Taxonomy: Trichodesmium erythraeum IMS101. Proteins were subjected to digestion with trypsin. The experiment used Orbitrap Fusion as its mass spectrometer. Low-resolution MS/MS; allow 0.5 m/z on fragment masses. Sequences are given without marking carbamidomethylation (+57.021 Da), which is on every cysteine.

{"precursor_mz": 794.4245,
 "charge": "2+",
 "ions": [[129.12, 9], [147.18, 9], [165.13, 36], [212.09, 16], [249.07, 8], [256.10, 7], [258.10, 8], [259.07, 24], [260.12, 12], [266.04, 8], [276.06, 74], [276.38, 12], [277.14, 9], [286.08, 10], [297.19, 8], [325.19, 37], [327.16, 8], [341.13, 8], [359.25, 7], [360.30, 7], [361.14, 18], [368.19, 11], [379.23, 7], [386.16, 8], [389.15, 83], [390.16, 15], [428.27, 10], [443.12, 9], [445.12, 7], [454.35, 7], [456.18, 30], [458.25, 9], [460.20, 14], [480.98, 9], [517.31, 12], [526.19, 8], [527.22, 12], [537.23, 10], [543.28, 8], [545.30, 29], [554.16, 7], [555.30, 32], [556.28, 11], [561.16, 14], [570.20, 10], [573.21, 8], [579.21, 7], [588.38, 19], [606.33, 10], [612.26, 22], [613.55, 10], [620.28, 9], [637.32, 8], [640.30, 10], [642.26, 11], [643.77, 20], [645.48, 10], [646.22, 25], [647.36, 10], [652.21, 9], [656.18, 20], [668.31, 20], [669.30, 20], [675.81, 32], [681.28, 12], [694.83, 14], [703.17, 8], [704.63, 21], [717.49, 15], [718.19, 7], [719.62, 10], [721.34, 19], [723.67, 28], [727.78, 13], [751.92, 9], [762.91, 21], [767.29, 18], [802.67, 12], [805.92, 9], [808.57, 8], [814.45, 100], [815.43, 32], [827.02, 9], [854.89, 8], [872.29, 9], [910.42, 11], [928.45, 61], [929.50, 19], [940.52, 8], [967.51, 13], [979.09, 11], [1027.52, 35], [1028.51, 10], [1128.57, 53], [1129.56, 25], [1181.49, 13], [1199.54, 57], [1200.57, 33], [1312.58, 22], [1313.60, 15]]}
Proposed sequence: M[+15.9949]QIATVNPATGEVLK
Estimated confidence: 99%
Intensity explained: 50%
Protein: Aldehyde dehydrogenase (Tery_1926, Q113Z3)
Organism: Trichodesmium erythraeum
Residues the ladder does not order: M1-Q2, G11-E12
Peak assignments:
* 129.12 = y1-18
* 147.18 = y1
* 258.10 = b2-18
* 259.07 = b2-17
* 260.12 = y2
* 276.06 = b2
* 359.25 = y3
* 361.14 = a3
* 389.15 = b3
* 390.16 = b3 iso1
* 443.12 = b4-17
* 460.20 = b4
* 527.22 = y5-18
* 543.28 = b5-18
* 545.30 = y5
* 561.16 = b5
* 642.26 = b6-18
* 646.22 = y6
* 647.36 = y6 iso1
* 717.49 = y7
* 814.45 = y8
* 815.43 = y8 iso1
* 910.42 = y9-18
* 928.45 = y9
* 929.50 = y9 iso1
* 1027.52 = y10
* 1028.51 = y10 iso1
* 1128.57 = y11
* 1129.56 = y11 iso1
* 1199.54 = y12
* 1200.57 = y12 iso1
* 1312.58 = y13
* 1313.60 = y13 iso1